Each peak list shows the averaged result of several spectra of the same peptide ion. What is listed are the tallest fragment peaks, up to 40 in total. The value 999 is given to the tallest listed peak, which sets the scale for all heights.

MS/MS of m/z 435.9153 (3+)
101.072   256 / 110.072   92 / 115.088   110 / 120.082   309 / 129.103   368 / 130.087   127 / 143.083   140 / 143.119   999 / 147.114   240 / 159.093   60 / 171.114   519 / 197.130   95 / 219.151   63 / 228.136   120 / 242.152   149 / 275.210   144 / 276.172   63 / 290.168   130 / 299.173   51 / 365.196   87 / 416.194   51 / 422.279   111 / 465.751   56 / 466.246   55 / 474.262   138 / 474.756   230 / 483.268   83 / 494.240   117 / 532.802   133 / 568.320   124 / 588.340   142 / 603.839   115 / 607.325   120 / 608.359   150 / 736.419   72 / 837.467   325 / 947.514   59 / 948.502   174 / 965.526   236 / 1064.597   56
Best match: VAAVQTQWFKK
Match confidence: 0.99
Formula: C62H96N16O15; Bonds covered: 10 of 10; Residues whose order the peaks leave open: none
Explained peaks: 101.07 -> immonium Q; 115.09 -> internal-AA-CO; 120.08 -> immonium F; 129.10 -> y1-H2O; 130.09 -> y1-NH3; 143.08 -> internal-AA; 143.12 -> a2; 147.11 -> y1; 159.09 -> immonium W; 171.11 -> b2; 228.14 -> internal-VQ; 242.15 -> b3; 275.21 -> y2; 276.17 -> internal-FK; 299.17 -> internal-AVQ; 416.19 -> internal-TQW; 422.28 -> y3; 474.26 -> y7-H2O++; 474.76 -> y7-NH3++; 483.27 -> y7++; 532.80 -> y8++; 568.32 -> y9++; 603.84 -> y10++; 608.36 -> y4; 736.42 -> y5; 837.47 -> y6; 947.51 -> y7-H2O; 948.50 -> y7-NH3; 965.53 -> y7; 1064.60 -> y8

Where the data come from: Sample from Escherichia coli. Dissociation method: HCD.